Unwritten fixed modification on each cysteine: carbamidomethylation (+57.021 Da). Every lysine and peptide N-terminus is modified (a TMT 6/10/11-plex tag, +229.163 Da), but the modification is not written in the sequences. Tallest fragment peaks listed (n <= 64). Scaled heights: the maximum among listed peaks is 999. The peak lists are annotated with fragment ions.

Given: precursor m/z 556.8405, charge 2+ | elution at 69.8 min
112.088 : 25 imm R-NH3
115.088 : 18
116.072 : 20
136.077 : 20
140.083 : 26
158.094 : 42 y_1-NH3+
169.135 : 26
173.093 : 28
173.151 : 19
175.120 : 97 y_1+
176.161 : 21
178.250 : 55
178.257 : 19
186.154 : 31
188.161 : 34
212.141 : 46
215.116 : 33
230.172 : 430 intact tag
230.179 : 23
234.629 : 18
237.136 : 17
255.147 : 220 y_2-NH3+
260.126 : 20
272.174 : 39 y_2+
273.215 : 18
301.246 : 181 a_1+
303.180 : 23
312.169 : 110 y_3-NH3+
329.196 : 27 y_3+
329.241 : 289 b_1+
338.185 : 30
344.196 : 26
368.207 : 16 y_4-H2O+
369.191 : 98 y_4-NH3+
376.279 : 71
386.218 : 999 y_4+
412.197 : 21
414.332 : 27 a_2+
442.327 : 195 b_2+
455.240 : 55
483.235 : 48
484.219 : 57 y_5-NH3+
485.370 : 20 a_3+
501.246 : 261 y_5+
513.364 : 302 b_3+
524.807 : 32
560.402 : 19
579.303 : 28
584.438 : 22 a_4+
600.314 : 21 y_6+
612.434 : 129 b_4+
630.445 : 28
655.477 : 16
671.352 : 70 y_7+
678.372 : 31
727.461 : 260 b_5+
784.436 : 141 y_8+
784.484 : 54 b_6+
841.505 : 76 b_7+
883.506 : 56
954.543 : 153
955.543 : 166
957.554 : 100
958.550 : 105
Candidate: VIAVN[Deamidated]GGPR
ID confidence: 99%
Mods: deamidation on N5
Chemical formula: C46[13C]4H86N13[15N]O14
Error: +10.1 ppm
Matched intensity: 74%
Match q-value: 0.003
Protein's organism: Desulfitobacterium hafniense
Neutral mass: 1111.666 Da

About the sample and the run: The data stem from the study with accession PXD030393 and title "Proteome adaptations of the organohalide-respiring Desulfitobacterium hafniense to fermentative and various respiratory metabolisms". Sampled organism(s): Desulfitobacterium hafniense DCB-2. The protease used was trypsin. Note that the data were acquired on Orbitrap Fusion Lumos with HCD fragmentation.